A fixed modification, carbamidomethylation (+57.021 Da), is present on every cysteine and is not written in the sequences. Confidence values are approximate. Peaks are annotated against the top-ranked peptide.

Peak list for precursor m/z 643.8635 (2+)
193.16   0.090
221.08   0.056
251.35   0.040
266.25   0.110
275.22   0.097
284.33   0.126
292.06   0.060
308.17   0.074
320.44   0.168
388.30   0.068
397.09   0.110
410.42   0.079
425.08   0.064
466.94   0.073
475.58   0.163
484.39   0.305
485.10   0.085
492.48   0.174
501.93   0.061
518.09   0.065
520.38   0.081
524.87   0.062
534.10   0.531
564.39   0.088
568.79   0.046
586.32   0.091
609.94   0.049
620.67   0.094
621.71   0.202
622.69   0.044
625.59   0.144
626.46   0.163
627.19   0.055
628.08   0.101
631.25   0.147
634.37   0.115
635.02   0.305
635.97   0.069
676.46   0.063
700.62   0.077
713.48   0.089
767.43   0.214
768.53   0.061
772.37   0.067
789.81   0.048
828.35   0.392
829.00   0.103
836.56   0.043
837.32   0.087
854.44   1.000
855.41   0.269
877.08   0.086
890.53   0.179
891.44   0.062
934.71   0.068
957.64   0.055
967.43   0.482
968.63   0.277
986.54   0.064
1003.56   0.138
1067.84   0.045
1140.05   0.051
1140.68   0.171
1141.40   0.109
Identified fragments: y(7) (854.44) | y(9)^2 (534.10) | y(8) (967.43) | y(8)^2 (484.39) | parent-H2O^2 (635.02) | y(8)+i (968.63) | y(7)+i (855.41) | y(6) (767.43) | b(8) (890.53) | b(10) (1140.68) | b(6)-H2O (631.25) | b(9) (1003.56) | y(2) (284.33) | y(2)-H2O (266.25) | y(3) (397.09) | a(2) (193.16) | b(5) (520.38) | b(9)-NH3 (986.54) | b(8)+i (891.44) | y(6)+i (768.53) | a(3) (292.06) | b(2) (221.08) | y(7)-H2O (836.56)
Shortlist:
#1 GYVLSEQILHK: very strong
Mods: none | Elemental formula: C59H95N15O17 | Mass error: +7.3 ppm | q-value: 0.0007 | Protein: RRM domain-containing protein (M408DRAFT_17535, A0A0C3AZM0) | Residues: 118-128 | Species: Serendipita vermifera | Observed mass: 1285.712 Da | Residues whose order the peaks leave open: G1-Y2, E6-I8

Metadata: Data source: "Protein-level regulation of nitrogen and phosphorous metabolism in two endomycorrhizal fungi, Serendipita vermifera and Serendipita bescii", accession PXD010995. The sample is from Serendipita vermifera MAFF 305830. Conditions of this sample: method: 2D LC-MS/MS, LTQ Orbitrap. Protease: trypsin. Fragment tolerance: 0.5 m/z.